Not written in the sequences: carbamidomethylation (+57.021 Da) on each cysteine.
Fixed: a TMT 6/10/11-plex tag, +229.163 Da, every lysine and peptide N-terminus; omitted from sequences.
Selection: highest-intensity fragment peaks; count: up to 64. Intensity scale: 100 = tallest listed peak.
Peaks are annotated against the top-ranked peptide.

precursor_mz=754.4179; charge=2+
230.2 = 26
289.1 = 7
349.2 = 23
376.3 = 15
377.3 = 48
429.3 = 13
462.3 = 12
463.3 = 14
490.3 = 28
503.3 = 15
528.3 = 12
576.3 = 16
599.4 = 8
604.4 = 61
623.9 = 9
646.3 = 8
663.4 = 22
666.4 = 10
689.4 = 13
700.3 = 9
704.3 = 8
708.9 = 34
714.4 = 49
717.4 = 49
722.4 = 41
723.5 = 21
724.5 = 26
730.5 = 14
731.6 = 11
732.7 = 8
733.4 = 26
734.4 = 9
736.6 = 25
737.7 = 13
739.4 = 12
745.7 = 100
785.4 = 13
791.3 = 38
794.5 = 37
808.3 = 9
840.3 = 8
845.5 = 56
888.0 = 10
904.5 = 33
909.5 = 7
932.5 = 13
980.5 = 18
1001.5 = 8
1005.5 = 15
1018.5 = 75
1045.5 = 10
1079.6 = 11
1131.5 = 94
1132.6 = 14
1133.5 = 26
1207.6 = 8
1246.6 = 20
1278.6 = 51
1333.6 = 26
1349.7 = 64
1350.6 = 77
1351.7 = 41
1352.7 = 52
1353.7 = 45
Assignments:
503.3,y4
663.4,y5 +C
791.3,y6 +Q
904.5,y7 +I
1018.5,y8 +N
1131.5,y9 +L
377.3,b1 +F
490.3,b2 +L
604.4,b3 +N
717.4,b4 +I
845.5,b5 +Q
1005.5,b6 +C
1133.5,b7 +Q
1246.6,b8 +L
1333.6,b9 +S
646.3,y5-17
1001.5,y8-17
349.2,a1
462.3,a2
576.3,a3
689.4,a4
745.7,p-18(2+)
1132.6,y9 iso1
Plausible peptides: {"FLNIQCQLSR": "99%"}
Mods: only the fixed ones
Calculated mass: 1506.8180 Da
Error: +2.2 ppm
Backbone bonds with an ion: 9 of 9
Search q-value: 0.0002
From protein: 3'-5' exoribonuclease 1 (ERI1, Q8IV48)
Location: 238-247
Measured neutral mass: 1506.821 Da

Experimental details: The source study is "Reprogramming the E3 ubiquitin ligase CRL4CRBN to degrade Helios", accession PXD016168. Sample organism: Homo sapiens. Sample details: run type: fraction series; strain: Jurkat; material: cells; health: T-cell acute lymphoblastic leukemia cell line; time: 4 hours; tmt channels: vehicle (DMSO) x3, ALV1 1 µM, ALV2 1 µM; fraction: 4. Protein cleavage by trypsin. Acquisition details: instrument Orbitrap Fusion Lumos, fragmentation CID. Fragment m/z values are accurate only to about 0.5.